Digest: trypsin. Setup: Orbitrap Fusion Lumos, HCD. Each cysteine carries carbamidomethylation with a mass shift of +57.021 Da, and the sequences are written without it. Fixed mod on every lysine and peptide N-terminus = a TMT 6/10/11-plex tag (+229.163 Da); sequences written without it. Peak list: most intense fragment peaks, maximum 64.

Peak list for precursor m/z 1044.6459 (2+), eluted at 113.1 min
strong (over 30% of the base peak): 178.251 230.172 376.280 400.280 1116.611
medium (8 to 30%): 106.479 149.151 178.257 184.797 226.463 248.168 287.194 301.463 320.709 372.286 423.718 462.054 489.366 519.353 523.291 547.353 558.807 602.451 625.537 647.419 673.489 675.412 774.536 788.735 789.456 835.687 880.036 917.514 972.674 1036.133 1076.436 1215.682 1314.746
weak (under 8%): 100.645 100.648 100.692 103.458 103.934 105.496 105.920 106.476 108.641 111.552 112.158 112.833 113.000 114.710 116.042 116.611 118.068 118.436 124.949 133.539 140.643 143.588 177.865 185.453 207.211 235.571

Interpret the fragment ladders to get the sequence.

The precursor sits at m/z 1044.6459 with charge 2+, so the neutral mass is 2087.277 Da.

y series, read from the C-terminus, starting from water plus a proton (19.018):
y1 376.280: +357.262 = K(+229.16)
y2 489.366: +113.086 = L/I
y3 602.451: +113.085 = L/I
y4 673.489: +71.038 = A
y5 774.536: +101.047 = T
y7 972.674: +198.138 = perhaps V + V
Delta mass, final y ion to intact peptide (MH+): 1115.61 = an unread stretch

b series | from N-terminus | start H+ (1.007):
b1 287.194: +286.187 = G with the terminal +229.16
b2 400.280: +113.086 = L/I
b3 547.353: +147.073 = F
b4 675.412: +128.059 = Q
b5 789.456: +114.044 = N
b6 917.514: +128.058 = Q
b8 1116.611: +199.097 = a gap consistent with A + Q
b9 1215.682: +99.071 = V
b10 1314.746: +99.064 = V

Partial sequence: GLFQNQ<gap 199.097>VVTALLK. Any L could be I.

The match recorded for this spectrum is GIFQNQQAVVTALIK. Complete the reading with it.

Gap 199.097 -> QA (199.096)
Whole peptide: calculated 2087.251 Da, measured 2087.277.

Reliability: 99%
Peak assignments:
376.280  y1
489.366  y2
602.451  y3
673.489  y4
774.536  y5
972.674  y7
287.194  b1
400.280  b2
547.353  b3
675.412  b4
789.456  b5
917.514  b6
1116.611  b8
1215.682  b9
1314.746  b10
372.286  a2
519.353  a3
647.419  a4
1036.133  p-NH3(2+)
230.172  cleaved tag